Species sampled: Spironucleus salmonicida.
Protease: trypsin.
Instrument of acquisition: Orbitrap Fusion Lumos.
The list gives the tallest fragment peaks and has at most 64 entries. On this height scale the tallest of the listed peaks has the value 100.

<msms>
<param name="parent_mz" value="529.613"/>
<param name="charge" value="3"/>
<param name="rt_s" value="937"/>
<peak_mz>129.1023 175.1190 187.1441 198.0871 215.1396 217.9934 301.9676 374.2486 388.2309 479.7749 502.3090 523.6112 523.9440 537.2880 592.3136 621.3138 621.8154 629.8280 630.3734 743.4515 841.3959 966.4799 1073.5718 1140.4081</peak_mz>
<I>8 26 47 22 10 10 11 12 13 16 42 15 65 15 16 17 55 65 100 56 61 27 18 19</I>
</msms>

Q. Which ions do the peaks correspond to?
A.
175.1190 → y1
374.2486 → y3
502.3090 → y4
630.3734 → y5
743.4515 → y6
479.7749 → y8++
1073.5718 → y9
537.2880 → y9++
629.8280 → y11++
592.3136 → y10-H2O++
621.3138 → y11-NH3++
198.0871 → b2-H2O
523.6112 → parent-H2O+++
187.1441 → int. TI-CO
215.1396 → int. TI

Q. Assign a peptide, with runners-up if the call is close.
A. QSIGQDNTIQQAKR, secure

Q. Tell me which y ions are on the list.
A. y1, y3, y4, y5, y6, y8, y9 and y11.

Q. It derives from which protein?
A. Uncharacterized protein (SS50377_13341, V6LS67), residues 477 to 490.